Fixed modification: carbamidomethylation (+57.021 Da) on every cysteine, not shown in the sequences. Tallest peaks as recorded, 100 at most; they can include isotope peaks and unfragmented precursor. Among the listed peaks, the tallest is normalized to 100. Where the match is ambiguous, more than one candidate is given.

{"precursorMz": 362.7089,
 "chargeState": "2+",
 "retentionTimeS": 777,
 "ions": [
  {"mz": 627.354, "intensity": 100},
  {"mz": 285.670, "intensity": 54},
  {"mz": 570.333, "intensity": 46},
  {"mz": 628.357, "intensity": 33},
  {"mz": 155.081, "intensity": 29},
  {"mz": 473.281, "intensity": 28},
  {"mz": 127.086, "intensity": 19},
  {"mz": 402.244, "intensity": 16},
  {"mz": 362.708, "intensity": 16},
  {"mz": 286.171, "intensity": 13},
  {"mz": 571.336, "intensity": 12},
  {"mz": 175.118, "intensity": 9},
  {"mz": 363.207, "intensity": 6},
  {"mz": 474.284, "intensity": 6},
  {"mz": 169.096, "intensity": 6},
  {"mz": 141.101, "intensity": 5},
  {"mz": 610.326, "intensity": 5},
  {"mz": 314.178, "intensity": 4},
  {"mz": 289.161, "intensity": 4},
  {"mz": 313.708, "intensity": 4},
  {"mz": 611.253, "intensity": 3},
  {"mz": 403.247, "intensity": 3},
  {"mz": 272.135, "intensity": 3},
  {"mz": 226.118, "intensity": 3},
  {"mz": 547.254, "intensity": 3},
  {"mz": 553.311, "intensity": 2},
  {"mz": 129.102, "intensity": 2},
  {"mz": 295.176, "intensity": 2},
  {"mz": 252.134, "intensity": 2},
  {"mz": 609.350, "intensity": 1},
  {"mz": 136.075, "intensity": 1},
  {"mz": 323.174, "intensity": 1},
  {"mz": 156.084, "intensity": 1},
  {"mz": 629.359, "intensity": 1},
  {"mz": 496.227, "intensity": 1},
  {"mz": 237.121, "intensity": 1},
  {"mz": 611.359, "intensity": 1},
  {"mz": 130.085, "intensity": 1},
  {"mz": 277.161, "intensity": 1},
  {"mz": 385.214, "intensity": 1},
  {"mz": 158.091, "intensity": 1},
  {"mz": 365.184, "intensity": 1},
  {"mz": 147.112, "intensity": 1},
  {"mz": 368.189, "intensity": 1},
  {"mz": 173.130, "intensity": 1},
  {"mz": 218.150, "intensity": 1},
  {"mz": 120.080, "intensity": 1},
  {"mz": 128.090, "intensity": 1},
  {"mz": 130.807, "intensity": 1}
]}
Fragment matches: y1 = 175.118, y2 = 289.161, y3 = 402.244, y4 = 473.281, y5 = 570.333, y5 2+ = 285.670, y6 = 627.354, y6 2+ = 314.178, b2 = 155.081, b3 = 252.134, b4 = 323.174, y1-NH3 = 158.091, y2-NH3 = 272.135, y3-NH3 = 385.214, y5-NH3 = 553.311, y5-NH3 2+ = 277.161, y6-NH3 = 610.326, a2 = 127.086, a4 = 295.176, precursor 2+ = 362.708, int PA-CO = 141.101, int PA = 169.096, int GPA = 226.118, a2 13C = 128.090, b2 13C = 156.084, y5 2+ 13C = 286.171, precursor 2+ 13C = 363.207, y3 13C = 403.247, y4 13C = 474.284, y5 13C = 571.336, y6 13C = 628.357, y6 13C2 = 629.359
First choice: PGPALNR - firm
Calculated mass: 723.4028 Da
Explained intensity: 94%
Backbone bonds with an ion: 6 of 6
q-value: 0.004
Order not shown by the fragments: none

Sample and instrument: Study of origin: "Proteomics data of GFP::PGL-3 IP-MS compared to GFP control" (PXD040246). This one is from Caenorhabditis elegans. The sample: material: embryos; treatment: heat stress (26 °C); extract: GFP-Trap immunoprecipitation. Protein cleavage by trypsin. The instrument in this experiment was Orbitrap Exploris 480; ions were fragmented by HCD.